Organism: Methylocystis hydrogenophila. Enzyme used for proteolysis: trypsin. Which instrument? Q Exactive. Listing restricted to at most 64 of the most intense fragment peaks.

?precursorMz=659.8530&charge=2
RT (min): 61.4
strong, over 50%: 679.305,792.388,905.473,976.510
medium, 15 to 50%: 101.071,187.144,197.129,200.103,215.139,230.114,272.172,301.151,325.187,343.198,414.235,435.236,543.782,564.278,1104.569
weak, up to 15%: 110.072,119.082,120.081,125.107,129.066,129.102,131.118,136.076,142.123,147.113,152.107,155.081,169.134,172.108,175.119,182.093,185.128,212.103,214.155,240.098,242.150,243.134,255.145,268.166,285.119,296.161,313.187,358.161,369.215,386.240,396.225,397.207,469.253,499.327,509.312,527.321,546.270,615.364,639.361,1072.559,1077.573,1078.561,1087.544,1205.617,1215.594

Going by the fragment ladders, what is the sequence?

Precursor record: m/z 659.8530 | charge 2+ | neutral mass 1317.691 Da.

y series, C-terminal end first, starting from the mass of water plus a proton (19.018):
y1 175.119: +156.101 = R
y2 272.172: +97.053 = P
y3 435.236: +163.064 = Y
y4 564.278: +129.042 = E
y5 679.305: +115.027 = D
y6 792.388: +113.083 = L/I
y7 905.473: +113.085 = L/I
y8 976.510: +71.037 = A
y9 1104.569: +128.059 = Q
y10 1205.617: +101.048 = T
Step from the final y ion to the whole peptide (MH+): 113.08 = L/I

b ions: N-terminus first, starting mass one proton (1.007):
b2 215.139: +214.132 = perhaps L/I + T (order unknown)
b3 343.198: +128.059 = Q
b4 414.235: +71.037 = A
b5 527.321: +113.086 = L/I

Matched peptide: LTQAILDEYPR. Calculated mass: 1317.693 Da. The mass differences alone cannot distinguish L from I.

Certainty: 99%
Interpreted peaks: 175.119 y1; 272.172 y2; 435.236 y3; 564.278 y4; 679.305 y5; 792.388 y6; 905.473 y7; 976.510 y8; 1104.569 y9; 1205.617 y10; 215.139 b2; 343.198 b3; 414.235 b4; 527.321 b5; 255.145 y2-NH3; 546.270 y4-H2O; 1087.544 y9-NH3; 543.782 y9-H2O(2+); 197.129 b2-H2O; 325.187 b3-H2O; 396.225 b4-H2O; 397.207 b4-NH3; 509.312 b5-H2O; 187.144 a2; 386.240 a4; 499.327 a5; 172.108 int QA-CO; 185.128 int AI; 200.103 int QA; 212.103 int TQ-H2O; 230.114 int TQ; 301.151 int TQA; 313.187 int QAI; 358.161 int LDE; 101.071 imm Q; 136.076 imm Y